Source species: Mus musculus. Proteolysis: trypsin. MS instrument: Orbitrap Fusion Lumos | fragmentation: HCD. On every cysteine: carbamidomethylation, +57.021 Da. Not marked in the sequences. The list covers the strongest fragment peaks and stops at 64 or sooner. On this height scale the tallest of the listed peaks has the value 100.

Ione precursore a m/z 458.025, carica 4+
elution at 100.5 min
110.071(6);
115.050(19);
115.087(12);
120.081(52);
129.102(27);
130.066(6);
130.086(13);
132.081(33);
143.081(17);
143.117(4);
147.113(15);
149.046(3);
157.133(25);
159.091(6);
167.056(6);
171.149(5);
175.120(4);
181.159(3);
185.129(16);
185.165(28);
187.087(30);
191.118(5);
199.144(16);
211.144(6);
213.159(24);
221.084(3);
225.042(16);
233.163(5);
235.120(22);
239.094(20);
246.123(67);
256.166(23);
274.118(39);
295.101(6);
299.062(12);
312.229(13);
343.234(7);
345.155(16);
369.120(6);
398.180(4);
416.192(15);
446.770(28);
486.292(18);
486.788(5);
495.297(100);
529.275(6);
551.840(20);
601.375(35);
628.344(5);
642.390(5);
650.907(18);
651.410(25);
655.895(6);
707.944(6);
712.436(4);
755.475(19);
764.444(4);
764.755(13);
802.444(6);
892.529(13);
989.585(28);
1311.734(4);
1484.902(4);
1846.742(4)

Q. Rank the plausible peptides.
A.
  SWAALVVLPHLRPLEK (very high)

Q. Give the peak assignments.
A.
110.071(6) imm. H;
115.050(19) unknown;
115.087(12) internal AA-CO;
120.081(52) unknown;
129.102(27) y1-H2O;
130.066(6) y2-NH3++;
130.086(13) y1-NH3;
132.081(33) unknown;
143.081(17) internal AA;
143.117(4) unknown;
147.113(15) y1;
149.046(3) unknown;
157.133(25) internal AL-CO;
159.091(6) imm. W;
167.056(6) unknown;
171.149(5) internal VV-CO;
175.120(4) unknown;
181.159(3) unknown;
185.129(16) internal AL;
185.165(28) internal LV-CO;
187.087(30) unknown;
191.118(5) unknown;
199.144(16) internal VV;
211.144(6) internal LP;
213.159(24) internal LV;
221.084(3) unknown;
225.042(16) unknown;
233.163(5) unknown;
235.120(22) internal PH;
239.094(20) unknown;
246.123(67) a2;
256.166(23) internal AAL;
274.118(39) b2;
295.101(6) unknown;
299.062(12) unknown;
312.229(13) internal LVV;
343.234(7) unknown;
345.155(16) b3;
369.120(6) unknown;
398.180(4) b4-H2O;
416.192(15) b4;
446.770(28) y7++;
486.292(18) y4;
486.788(5) y8-NH3++;
495.297(100) y8++;
529.275(6) b5;
551.840(20) y9++;
601.375(35) y10++;
628.344(5) b6;
642.390(5) y5;
650.907(18) y11++;
651.410(25) y11++ 13C;
655.895(6) unknown;
707.944(6) unknown;
712.436(4) unknown;
755.475(19) y6;
764.444(4) unknown;
764.755(13) unknown;
802.444(6) unknown;
892.529(13) y7;
989.585(28) y8;
1311.734(4) unknown;
1484.902(4) unknown;
1846.742(4) unknown

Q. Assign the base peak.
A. m/z 495.297: y8++, the last 8 residues (PHLRPLEK), charge 2+.

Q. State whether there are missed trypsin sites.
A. The peptide contains none.

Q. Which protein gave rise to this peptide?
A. Small subunit processome component 20 homolog (Utp20, Q5XG71), residues 518 to 533.